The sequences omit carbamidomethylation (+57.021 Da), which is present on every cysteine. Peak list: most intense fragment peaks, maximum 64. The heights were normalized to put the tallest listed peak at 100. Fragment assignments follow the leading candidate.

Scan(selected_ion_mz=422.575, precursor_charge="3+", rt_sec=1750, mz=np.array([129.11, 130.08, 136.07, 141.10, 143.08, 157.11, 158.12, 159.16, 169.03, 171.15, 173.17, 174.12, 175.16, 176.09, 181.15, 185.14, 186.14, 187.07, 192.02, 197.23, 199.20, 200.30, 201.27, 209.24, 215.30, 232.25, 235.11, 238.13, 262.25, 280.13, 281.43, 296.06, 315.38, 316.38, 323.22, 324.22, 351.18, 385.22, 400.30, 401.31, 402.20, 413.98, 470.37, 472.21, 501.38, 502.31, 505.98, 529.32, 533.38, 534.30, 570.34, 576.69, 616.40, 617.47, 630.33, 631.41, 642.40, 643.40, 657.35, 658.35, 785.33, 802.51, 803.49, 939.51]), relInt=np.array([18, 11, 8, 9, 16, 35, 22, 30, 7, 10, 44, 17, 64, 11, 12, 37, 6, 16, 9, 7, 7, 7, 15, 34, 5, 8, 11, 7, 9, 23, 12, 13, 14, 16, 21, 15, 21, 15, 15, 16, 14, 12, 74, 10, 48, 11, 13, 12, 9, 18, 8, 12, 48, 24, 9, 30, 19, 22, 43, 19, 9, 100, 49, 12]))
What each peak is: 175.16 y(1), 501.38 y(4), 616.40 y(5), 802.51 y(6), 939.51 y(7), 470.37 y(7)²⁺, 505.98 y(8)²⁺, 185.14 b(2), 238.13 b(3)-H2O, 157.11 a(2) or y(1)-H2O, 385.22 y(10)³⁺ or y(3)-NH3, 159.16 Imm-W, 502.31 y(4) M+1, 617.47 y(5) M+1, 803.49 y(6) M+1
Proposed peptides:
1. IAAAHWDVVKR | confident
Modifications: none | Bond coverage: 7 of 10 | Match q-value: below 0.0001 | From protein: PgPepO oligopeptidase Metallo peptidase MEROPS family M13 (MSMEI_0227, I7FCS2) | Protein positions: 215-225 | Organism: Mycolicibacterium smegmatis | Neutral mass: 1264.703 Da

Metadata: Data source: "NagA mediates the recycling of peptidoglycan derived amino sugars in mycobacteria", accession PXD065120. The sample originates from Mycolicibacterium smegmatis. The sample was digested using trypsin. Spectrometer: Orbitrap Fusion. Fragment masses are of low resolution, good to about 0.5 m/z.